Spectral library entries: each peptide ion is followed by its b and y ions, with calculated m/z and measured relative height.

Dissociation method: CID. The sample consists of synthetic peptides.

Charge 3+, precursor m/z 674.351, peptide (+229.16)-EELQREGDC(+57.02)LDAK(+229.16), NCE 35
(376.2757,38) [y1]
(447.3128,384) [y2]
(488.2554,77) [b2]
(562.3398,77) [y3]
(593.7987,999) [b8²⁺]
(601.3395,38) [b3]
(646.8270,115) [y9²⁺]
(729.3980,38) [b4]
(730.3561,38) [b10²⁺]
(767.3983,38) [y11²⁺]
(787.8696,538) [b11²⁺]
(831.9196,77) [y12²⁺]
(835.4545,307) [y5]

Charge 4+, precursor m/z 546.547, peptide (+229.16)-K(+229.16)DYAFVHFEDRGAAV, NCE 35
(294.2177,10) [b1²⁺]
(351.7312,200) [b2²⁺]
(433.2628,60) [b3²⁺]
(440.5886,270) [b7³⁺]
(468.7814,200) [b4²⁺]
(473.2831,60) [y5]
(489.6114,100) [b8³⁺]
(494.5772,10) [y13³⁺]
(501.2436,200) [y9²⁺]
(532.6256,140) [b9³⁺]
(570.9679,50) [b10³⁺]
(587.4281,10) [b1]
(588.3100,80) [y6]
(591.8498,999) [b6²⁺]
(623.0016,20) [b11³⁺]
(624.3120,10) [y11²⁺]
(642.0088,20) [b12³⁺]
(660.3793,230) [b7²⁺]
(665.6878,200) [b13³⁺]
(689.3668,320) [b14³⁺]
(717.3526,210) [y7]
(741.3622,60) [y13²⁺]
(798.8757,10) [y14²⁺]
(855.9482,10) [b10²⁺]
(864.4210,320) [y8]
(865.5184,170) [b3]
(936.5555,10) [b4]
(1001.4799,30) [y9]
(1182.6923,20) [b6]

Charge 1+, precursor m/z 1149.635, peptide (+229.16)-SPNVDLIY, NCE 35
(528.2979,50) [b3]
(627.3663,100) [b4]
(742.3933,799) [b5]
(833.4404,70) [y7]
(855.4774,629) [b6]
(968.5614,999) [b7]

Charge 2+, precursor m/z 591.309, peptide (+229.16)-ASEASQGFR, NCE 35
(175.1190,83) [y1]
(301.2073,250) [b1]
(322.1874,42) [y2]
(379.2088,125) [y3]
(388.2393,208) [b2]
(507.2674,125) [y4]
(517.2819,999) [b3]
(665.3365,833) [y6]
(675.3511,375) [b5]
(794.3792,208) [y7]
(803.4097,416) [b6]
(860.4312,624) [b7]
(881.4112,666) [y8]
(1007.4995,458) [b8]

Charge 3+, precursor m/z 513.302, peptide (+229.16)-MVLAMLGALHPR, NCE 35
(175.1190,40) [y1]
(205.1190,40) [y3²⁺]
(261.6610,50) [y4²⁺]
(272.1717,300) [y2]
(297.1795,40) [y5²⁺]
(325.6903,180) [y6²⁺]
(382.2323,290) [y7²⁺]
(409.2306,410) [y3]
(447.7525,100) [y8²⁺]
(460.2791,30) [b2]
(483.2711,20) [y9²⁺]
(522.3147,230) [y4]
(573.3632,90) [b3]
(593.3518,180) [y5]
(633.8668,430) [b10²⁺]
(644.4003,509) [b4]
(650.3733,999) [y6]
(682.3932,30) [b11²⁺]
(763.4573,150) [y7]
(775.4408,699) [b5]
(888.5248,50) [b6]
(894.4978,20) [y8]
(945.5463,30) [b7]
(1016.5834,50) [b8]
(1129.6675,40) [b9]

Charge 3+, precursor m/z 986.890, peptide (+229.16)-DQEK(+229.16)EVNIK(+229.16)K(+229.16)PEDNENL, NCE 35
(345.1971,150) [b1]
(473.2557,50) [b2]
(544.8030,200) [b5²⁺]
(594.3089,100) [y8²⁺]
(602.2983,150) [b3]
(651.3587,250) [b7²⁺]
(707.9008,100) [b8²⁺]
(772.9379,150) [y9²⁺]
(829.4799,100) [y10²⁺]
(830.3527,500) [y7]
(886.5013,700) [y11²⁺]
(936.0356,450) [y12²⁺]
(959.5562,100) [b4]
(1065.1587,999) [b10²⁺]
(1088.5988,250) [b5]
(1178.2063,100) [b12²⁺]
(1179.1858,200) [y14²⁺]
(1187.6672,350) [b6]
(1235.7198,250) [b13²⁺]
(1243.7072,50) [y15²⁺]
(1301.7102,100) [b7]
(1307.7365,200) [y16²⁺]
(1357.2626,100) [b15²⁺]
(1414.7942,100) [b8]
(1544.8684,100) [y9]
(1772.0521,50) [b9]

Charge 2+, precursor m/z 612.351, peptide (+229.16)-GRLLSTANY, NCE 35
(182.0812,20) [y1]
(287.1917,30) [b1]
(296.1241,90) [y2]
(335.2341,70) [b4²⁺]
(367.1612,20) [y3]
(378.7501,60) [b5²⁺]
(429.2740,150) [b6²⁺]
(443.2928,130) [b2]
(464.7925,350) [b7²⁺]
(468.2089,20) [y4]
(469.2587,10) [y8²⁺]
(521.8140,999) [b8²⁺]
(555.2409,30) [y5]
(556.3768,40) [b3]
(668.3250,10) [y6]
(669.4609,90) [b4]
(756.4929,30) [b5]
(857.5406,70) [b6]
(928.5778,230) [b7]
(937.5101,10) [y8]
(1042.6206,90) [b8]

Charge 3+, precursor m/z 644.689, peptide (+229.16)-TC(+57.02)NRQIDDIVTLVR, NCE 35
(274.1874,10) [y2]
(331.2179,20) [b1]
(350.7394,10) [y6²⁺]
(381.1999,110) [b4²⁺]
(387.2714,20) [y3]
(445.2292,50) [b5²⁺]
(488.3191,80) [y4]
(491.2485,40) [b2]
(501.7712,50) [b6²⁺]
(559.2847,829) [b7²⁺]
(586.3377,20) [y10²⁺]
(587.3875,110) [y5]
(605.2914,50) [b3]
(616.7982,999) [b8²⁺]
(664.3882,20) [y11²⁺]
(673.3402,150) [b9²⁺]
(700.4716,420) [y6]
(721.4097,10) [y12²⁺]
(722.8745,150) [b10²⁺]
(761.3926,20) [b4]
(773.3983,200) [b11²⁺]
(801.4250,40) [y13²⁺]
(815.4985,420) [y7]
(829.9403,90) [b12²⁺]
(879.4745,100) [b13²⁺]
(889.4512,180) [b5]
(930.5255,100) [y8]
(1043.6095,40) [y9]
(1171.6681,30) [y10]

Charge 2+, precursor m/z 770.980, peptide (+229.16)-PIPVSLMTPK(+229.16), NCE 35
(327.2230,20) [b1]
(376.2757,220) [y1]
(440.3070,659) [b2]
(473.3285,629) [y2]
(502.8042,20) [y7²⁺]
(537.3598,30) [b3]
(574.3762,140) [y3]
(607.8726,70) [y9²⁺]
(636.4282,220) [b4]
(705.4167,180) [y4]
(723.4603,120) [b5]
(818.5007,80) [y5]
(836.5443,110) [b6]
(905.5328,200) [y6]
(967.5848,170) [b7]
(1004.6012,40) [y7]
(1068.6324,290) [b8]
(1101.6539,999) [y8]
(1165.6852,40) [b9]
(1214.7380,30) [y9]

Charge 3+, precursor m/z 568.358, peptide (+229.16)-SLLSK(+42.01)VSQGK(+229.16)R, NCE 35
(175.1190,80) [y1]
(266.6920,10) [y2²⁺]
(295.2028,40) [y3²⁺]
(317.2022,160) [b1]
(359.2321,80) [y4²⁺]
(400.7576,40) [b5²⁺]
(402.7481,150) [y5²⁺]
(430.2863,210) [b2]
(450.2918,40) [b6²⁺]
(452.2823,110) [y6²⁺]
(493.8078,90) [b7²⁺]
(532.3768,30) [y2]
(537.3351,160) [y7²⁺]
(543.3704,569) [b3]
(580.8511,300) [y8²⁺]
(586.3478,20) [b9²⁺]
(589.3983,80) [y3]
(630.4024,340) [b4]
(637.3931,619) [y9²⁺]
(693.9351,679) [y10²⁺]
(717.4569,40) [y4]
(764.9768,999) [b10²⁺]
(800.5079,470) [b5]
(804.4889,180) [y5]
(899.5764,230) [b6]
(903.5573,60) [y6]
(986.6083,80) [b7]
(1073.6628,30) [y7]
(1114.6670,20) [b8]
(1160.6949,50) [y8]
(1171.6884,10) [b9]

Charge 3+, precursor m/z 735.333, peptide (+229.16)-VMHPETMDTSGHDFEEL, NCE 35
(329.2386,874) [b1]
(412.2203,416) [b5²⁺]
(460.2791,125) [b2]
(462.7442,125) [b6²⁺]
(467.2010,83) [y8²⁺]
(517.7249,83) [y9²⁺]
(528.2644,167) [b7²⁺]
(537.2555,42) [y4]
(575.2384,83) [y10²⁺]
(585.7779,999) [b8²⁺]
(597.3380,957) [b3]
(636.3017,291) [b9²⁺]
(640.7586,208) [y11²⁺]
(652.2825,42) [y5]
(679.8177,208) [b10²⁺]
(694.3908,83) [b4]
(708.3285,208) [b11²⁺]
(776.8579,125) [b12²⁺]
(789.3414,42) [y6]
(804.3301,458) [y14²⁺]
(834.3714,458) [b13²⁺]
(846.3629,250) [y7]
(872.8596,42) [y15²⁺]
(907.9056,416) [b14²⁺]
(933.3948,125) [y8]
(972.4269,874) [b15²⁺]
(1034.4425,208) [y9]
(1036.9482,541) [b16²⁺]
(1149.4695,125) [y10]
(1170.5485,42) [b8]
(1280.5100,83) [y11]
(1381.5576,42) [y12]

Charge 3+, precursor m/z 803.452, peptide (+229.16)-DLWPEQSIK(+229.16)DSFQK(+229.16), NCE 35
(345.1971,210) [b1]
(376.2757,100) [y1]
(458.2812,190) [b2]
(504.3343,50) [y2]
(605.8635,70) [y6²⁺]
(644.3605,420) [b3]
(651.4027,40) [y3]
(662.4055,50) [y7²⁺]
(705.9215,110) [y8²⁺]
(738.4348,460) [y4]
(741.4133,50) [b4]
(769.9507,230) [y9²⁺]
(778.4479,170) [b9²⁺]
(834.4720,30) [y10²⁺]
(835.9614,579) [b10²⁺]
(853.4617,120) [y5]
(870.4559,90) [b5]
(879.4774,50) [b11²⁺]
(882.9985,999) [y11²⁺]
(953.0115,60) [b12²⁺]
(976.0381,100) [y12²⁺]
(998.5145,30) [b6]
(1017.0408,100) [b13²⁺]
(1032.5801,210) [y13²⁺]
(1085.5465,30) [b7]
(1198.6306,20) [b8]
(1210.7196,50) [y6]
(1410.8357,10) [y8]
(1764.9896,10) [y11]